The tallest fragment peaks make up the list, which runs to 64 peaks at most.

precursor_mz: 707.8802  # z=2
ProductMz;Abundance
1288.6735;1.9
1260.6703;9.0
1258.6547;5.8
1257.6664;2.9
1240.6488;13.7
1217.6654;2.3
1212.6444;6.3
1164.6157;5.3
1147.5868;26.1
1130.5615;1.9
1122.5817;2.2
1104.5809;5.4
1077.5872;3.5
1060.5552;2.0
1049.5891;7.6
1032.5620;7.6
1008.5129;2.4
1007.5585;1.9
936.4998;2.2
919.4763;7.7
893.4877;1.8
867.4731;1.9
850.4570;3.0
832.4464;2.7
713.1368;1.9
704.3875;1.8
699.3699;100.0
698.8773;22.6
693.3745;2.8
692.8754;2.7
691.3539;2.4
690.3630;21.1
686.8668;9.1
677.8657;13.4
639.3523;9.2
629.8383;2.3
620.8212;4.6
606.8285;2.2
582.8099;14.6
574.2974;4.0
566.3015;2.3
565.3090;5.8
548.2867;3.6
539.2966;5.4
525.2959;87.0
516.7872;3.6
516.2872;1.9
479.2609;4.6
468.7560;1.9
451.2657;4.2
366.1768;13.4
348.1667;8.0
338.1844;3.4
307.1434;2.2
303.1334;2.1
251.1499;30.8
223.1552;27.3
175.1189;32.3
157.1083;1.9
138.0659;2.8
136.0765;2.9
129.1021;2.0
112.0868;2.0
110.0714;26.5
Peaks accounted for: [(175.1189, "y1 +R"), (338.1844, "y2 +Y"), (451.2657, "y3 +L"), (565.3090, "y4 +N"), (936.4998, "y7 +SQR"), (468.7560, "y7++"), (1049.5891, "y8 +L"), (525.2959, "y8++"), (1164.6157, "y9 +D"), (582.8099, "y9++"), (639.3523, "y10++ +L"), (251.1499, "b2 +HL"), (366.1768, "b3 +D"), (479.2609, "b4 +L"), (566.3015, "b5 +S"), (850.4570, "b7 +QR"), (1077.5872, "b9 +NL"), (539.2966, "b9++"), (1240.6488, "b10 +Y"), (620.8212, "b10++"), (157.1083, "y1-H2O"), (704.3875, "y5-NH3"), (919.4763, "y7-NH3"), (1032.5620, "y8-NH3"), (516.2872, "y8-H2O++"), (516.7872, "y8-NH3++"), (1147.5868, "y9-NH3"), (574.2974, "y9-NH3++"), (1260.6703, "y10-NH3"), (348.1667, "b3-H2O"), (548.2867, "b5-H2O"), (832.4464, "b7-H2O"), (1060.5552, "b9-NH3"), (223.1552, "a2"), (1212.6444, "a10"), (698.8773, "p-H2O++"), (699.3699, "p-NH3++"), (110.0714, "imm. H"), (112.0868, "imm. R-NH3"), (136.0765, "imm. Y")]
Likeliest peptide: HLDLSQRNLYR
Reliability: 99%
Mods: none
Formula: C61H99N21O18
Monoisotopic mass: 1413.7477 Da
Explained intensity: 84%
Stretches of unproven order: Q6-R7

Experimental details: Sample conditions: run type: standard. MS/MS fragmentation: HCD. Source: synthetic peptides.